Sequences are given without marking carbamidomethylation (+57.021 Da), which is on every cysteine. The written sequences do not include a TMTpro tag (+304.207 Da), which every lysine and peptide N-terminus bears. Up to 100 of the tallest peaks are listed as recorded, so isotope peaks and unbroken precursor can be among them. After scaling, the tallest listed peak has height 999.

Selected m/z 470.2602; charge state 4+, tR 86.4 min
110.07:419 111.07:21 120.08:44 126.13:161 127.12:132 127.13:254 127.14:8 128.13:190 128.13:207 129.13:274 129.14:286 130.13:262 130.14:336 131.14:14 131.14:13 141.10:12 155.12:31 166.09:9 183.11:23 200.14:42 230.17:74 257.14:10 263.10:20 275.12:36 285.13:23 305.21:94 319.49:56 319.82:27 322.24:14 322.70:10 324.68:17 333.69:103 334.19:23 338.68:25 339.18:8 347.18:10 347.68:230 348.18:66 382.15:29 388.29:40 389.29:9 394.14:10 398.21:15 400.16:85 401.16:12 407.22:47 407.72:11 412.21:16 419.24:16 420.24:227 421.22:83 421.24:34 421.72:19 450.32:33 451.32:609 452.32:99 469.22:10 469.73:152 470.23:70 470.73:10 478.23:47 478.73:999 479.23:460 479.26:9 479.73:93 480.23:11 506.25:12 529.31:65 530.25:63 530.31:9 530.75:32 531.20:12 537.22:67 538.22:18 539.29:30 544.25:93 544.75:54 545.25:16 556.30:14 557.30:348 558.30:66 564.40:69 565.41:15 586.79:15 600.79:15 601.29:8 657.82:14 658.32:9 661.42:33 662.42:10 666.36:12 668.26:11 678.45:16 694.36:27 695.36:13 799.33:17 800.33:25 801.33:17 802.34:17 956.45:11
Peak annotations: 110.07 -> H immonium, 111.07 -> H immonium isotope, 120.08 -> F immonium, 126.13 -> reporter ion, 127.12 -> reporter ion, 127.13 -> reporter ion, 127.14 -> reporter ion, 128.13 -> reporter ion, 128.13 -> reporter ion, 129.13 -> reporter ion, 129.14 -> reporter ion, 130.13 -> reporter ion, 130.14 -> reporter ion, 131.14 -> reporter ion, 131.14 -> reporter ion, 257.14 -> int HF-CO, 263.10 -> int FD, 275.12 -> int HH, 285.13 -> int HF, 305.21 -> intact tag, 319.49 -> b5+++, 319.82 -> b5+++ isotope, 338.68 -> b3-H2O++, 339.18 -> b3-H2O++ isotope, 347.68 -> b3++, 348.18 -> b3++ isotope, 394.14 -> int FDM, 400.16 -> int HFD, 401.16 -> int HFD isotope, 412.21 -> b4-H2O++, 420.24 -> b1, 421.22 -> b4++, 421.24 -> b1 isotope, 421.72 -> b4++ isotope, 451.32 -> y1, 452.32 -> y1 isotope, 478.73 -> b5++, 479.23 -> b5++ isotope, 479.73 -> b5++ 2nd isotope, 480.23 -> b5++ 3rd isotope, 529.31 -> a2, 530.31 -> a2 isotope, 531.20 -> int HFDM, 537.22 -> int HHFD, 538.22 -> int HHFD isotope, 539.29 -> b2-H2O, 544.25 -> b6++, 544.75 -> b6++ isotope, 545.25 -> b6++ 2nd isotope, 557.30 -> b2, 558.30 -> b2 isotope, 564.40 -> y2, 565.41 -> y2 isotope, 600.79 -> b7++, 601.29 -> b7++ isotope, 657.82 -> b8++, 658.32 -> b8++ isotope, 661.42 -> y3-NH3, 662.42 -> y3-NH3 isotope, 666.36 -> a3, 678.45 -> y3, 694.36 -> b3, 695.36 -> b3 isotope, 956.45 -> b5
Proposed sequence: DHHFDMINIK [99%]
Modified residues: only the fixed ones
Calculated mass: 1877.0115 Da
Precursor mass error: +0.1 ppm
Share of listed intensity explained: 87%
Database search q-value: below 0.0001
Organism: Homo sapiens

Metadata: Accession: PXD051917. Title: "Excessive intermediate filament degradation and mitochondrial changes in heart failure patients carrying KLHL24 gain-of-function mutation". Material from Homo sapiens was analysed. Cleavage enzyme: trypsin. How were the spectra acquired? On Orbitrap Exploris 480, using HCD.